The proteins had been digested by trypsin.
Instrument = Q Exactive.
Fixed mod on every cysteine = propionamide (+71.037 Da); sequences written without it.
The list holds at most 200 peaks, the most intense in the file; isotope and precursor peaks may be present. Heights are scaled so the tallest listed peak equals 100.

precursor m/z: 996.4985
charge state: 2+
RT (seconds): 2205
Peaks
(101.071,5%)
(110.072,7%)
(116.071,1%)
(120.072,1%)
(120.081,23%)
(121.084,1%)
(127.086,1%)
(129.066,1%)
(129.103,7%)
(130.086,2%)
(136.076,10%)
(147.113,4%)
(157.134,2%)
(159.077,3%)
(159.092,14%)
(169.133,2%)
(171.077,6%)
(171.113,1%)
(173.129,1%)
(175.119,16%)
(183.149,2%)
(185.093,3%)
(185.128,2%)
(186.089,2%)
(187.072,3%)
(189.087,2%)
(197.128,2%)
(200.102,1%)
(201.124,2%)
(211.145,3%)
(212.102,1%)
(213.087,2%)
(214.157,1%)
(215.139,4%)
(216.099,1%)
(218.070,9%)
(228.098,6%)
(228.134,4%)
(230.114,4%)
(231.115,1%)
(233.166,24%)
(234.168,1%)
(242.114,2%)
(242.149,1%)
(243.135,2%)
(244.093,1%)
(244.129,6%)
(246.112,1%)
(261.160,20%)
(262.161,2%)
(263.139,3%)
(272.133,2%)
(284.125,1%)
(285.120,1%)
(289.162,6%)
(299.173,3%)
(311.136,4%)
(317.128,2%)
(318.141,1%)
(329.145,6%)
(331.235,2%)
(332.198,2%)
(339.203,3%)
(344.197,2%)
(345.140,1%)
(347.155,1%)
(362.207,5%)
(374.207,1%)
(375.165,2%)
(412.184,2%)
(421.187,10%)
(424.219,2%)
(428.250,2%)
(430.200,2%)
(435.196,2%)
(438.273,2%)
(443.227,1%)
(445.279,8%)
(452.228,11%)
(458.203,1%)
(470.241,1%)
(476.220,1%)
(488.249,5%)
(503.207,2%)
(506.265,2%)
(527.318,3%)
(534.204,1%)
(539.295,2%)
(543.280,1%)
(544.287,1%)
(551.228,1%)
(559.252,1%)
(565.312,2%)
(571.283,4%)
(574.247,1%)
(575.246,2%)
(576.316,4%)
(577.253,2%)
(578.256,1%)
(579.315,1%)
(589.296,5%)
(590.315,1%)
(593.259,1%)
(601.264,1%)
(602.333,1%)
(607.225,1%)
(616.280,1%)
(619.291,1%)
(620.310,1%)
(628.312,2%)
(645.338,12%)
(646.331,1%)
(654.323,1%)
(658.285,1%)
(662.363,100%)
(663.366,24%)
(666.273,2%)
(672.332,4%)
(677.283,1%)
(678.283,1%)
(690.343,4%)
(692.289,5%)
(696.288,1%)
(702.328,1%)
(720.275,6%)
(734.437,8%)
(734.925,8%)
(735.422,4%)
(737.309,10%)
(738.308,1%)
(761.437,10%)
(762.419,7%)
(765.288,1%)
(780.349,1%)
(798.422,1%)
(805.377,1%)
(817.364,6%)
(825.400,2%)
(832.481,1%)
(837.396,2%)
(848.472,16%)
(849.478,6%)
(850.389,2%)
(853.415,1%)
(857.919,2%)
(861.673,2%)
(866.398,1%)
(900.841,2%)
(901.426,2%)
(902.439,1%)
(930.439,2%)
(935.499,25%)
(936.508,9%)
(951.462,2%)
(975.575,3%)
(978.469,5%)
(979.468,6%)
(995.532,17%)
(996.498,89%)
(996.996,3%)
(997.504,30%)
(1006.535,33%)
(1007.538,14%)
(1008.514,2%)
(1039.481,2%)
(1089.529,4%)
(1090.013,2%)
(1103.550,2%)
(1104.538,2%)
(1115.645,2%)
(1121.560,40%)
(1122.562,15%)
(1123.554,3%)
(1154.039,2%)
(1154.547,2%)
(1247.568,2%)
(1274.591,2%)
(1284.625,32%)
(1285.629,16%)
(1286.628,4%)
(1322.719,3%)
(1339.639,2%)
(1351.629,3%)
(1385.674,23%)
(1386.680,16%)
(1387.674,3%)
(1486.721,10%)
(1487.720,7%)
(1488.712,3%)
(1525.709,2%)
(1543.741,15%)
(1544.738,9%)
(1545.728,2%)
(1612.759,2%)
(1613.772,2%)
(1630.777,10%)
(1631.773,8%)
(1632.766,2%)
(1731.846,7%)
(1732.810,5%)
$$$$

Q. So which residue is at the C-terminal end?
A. Arginine (R)

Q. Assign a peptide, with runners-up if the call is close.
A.
1. LFTSGTTYDASSVPIYNR: highly likely, 90%

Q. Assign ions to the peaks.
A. 120.081 Imm-F, 121.084 Imm-F iso1, 136.076 Imm-Y, 159.077 int. GT, 169.133 int. VP-CO, 171.077 int. TS-H2O, 175.119 y1, 183.149 int. PI-CO, 187.072 int. DA, 189.087 int. TS, 197.128 int. VP, 211.145 int. PI, 233.166 a2, 234.168 a2 iso1, 261.160 b2, 262.161 b2 iso1, 272.133 y2-NH3, 289.162 y2, 344.197 b3-H2O, 347.155 int. TSGT, 362.207 b3, 374.207 int. PIY, 435.196 y3-NH3, 452.228 y3, 488.249 b5-H2O, 506.265 b5, 565.312 y4, 589.296 b6-H2O, 645.338 y5-NH3, 662.363 y5, 663.366 y5 iso1, 690.343 b7-H2O, 761.437 y6, 848.472 y7, 849.478 y7 iso1, 853.415 b8-H2O, 935.499 y8, 936.508 y8 iso1, 996.498 prec++, 996.996 prec++ iso1, 1006.535 y9, 1007.538 y9 iso1, 1039.481 b10-H2O, 1103.550 y10-H2O, 1104.538 y10-NH3, 1121.560 y10, 1122.562 y10 iso1, 1284.625 y11, 1285.629 y11 iso1, 1286.628 y11 iso2, 1385.674 y12, 1386.680 y12 iso1, 1387.674 y12 iso2, 1486.721 y13, 1487.720 y13 iso1, 1488.712 y13 iso2, 1543.741 y14, 1544.738 y14 iso1, 1612.759 y15-H2O, 1613.772 y15-H2O iso1, 1630.777 y15, 1631.773 y15 iso1, 1632.766 y15 iso2

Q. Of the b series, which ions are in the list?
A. b2, b3 and b5.

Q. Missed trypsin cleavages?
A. The peptide contains none.

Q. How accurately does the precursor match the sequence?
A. We calculate m/z 996.4891, so the error is +9.4 ppm.

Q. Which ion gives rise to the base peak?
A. Identity of m/z 662.363: y5 - the last 5 residues (PIYNR), charge 1+.